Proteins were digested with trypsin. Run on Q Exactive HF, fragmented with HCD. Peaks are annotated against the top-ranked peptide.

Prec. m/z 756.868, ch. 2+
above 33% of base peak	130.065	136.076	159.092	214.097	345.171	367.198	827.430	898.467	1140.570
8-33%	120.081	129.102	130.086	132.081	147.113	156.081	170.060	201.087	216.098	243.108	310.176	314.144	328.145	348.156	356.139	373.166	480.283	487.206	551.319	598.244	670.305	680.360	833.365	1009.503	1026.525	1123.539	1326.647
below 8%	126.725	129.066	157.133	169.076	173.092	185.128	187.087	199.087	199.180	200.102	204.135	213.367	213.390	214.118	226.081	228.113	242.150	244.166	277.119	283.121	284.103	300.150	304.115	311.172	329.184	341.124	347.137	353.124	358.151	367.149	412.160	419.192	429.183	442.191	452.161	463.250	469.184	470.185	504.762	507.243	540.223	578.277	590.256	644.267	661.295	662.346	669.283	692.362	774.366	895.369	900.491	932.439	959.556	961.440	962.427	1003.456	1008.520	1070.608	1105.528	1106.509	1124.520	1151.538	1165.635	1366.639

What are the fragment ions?
F immonium = 120.081; y1-H2O = 129.102; y1-NH3 = 130.086; Y immonium = 136.076; y1 = 147.113; internal AI-CO = 157.133; W immonium = 159.092; internal EA-CO = 173.092; internal AI = 185.128; internal QA = 200.102; internal EA = 201.087; internal AIG = 242.150; internal NQ = 243.108; internal FE = 277.119; y2 = 310.176; internal NQA = 314.144; a2 = 345.171; internal AFE = 348.156; y3 = 367.198; b2 = 373.166; internal AFEA = 419.192; b3-NH3 = 470.185; y4 = 480.283; b3 = 487.206; y9-H2O++ = 504.762; y5 = 551.319; b4-NH3 = 598.244; y6-H2O = 662.346; b5-NH3 = 669.283; y6 = 680.360; y7 = 827.430; b6 = 833.365; y8 = 898.467; y9-H2O = 1008.520; y9-NH3 = 1009.503; y9 = 1026.525; y10-NH3 = 1123.539; y10 = 1140.570; y11 = 1326.647

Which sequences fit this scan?
WWNQAFEAIGYK
P(correct): 99%

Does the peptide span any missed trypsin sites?
There are none.

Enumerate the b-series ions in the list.
b2, b3 and b6.

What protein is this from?
Peptidase (SAMN05192540_2626, A0A1H4QN65, Maribacter dokdonensis), residues 306 to 317; number of other genes with the same peptide: 2.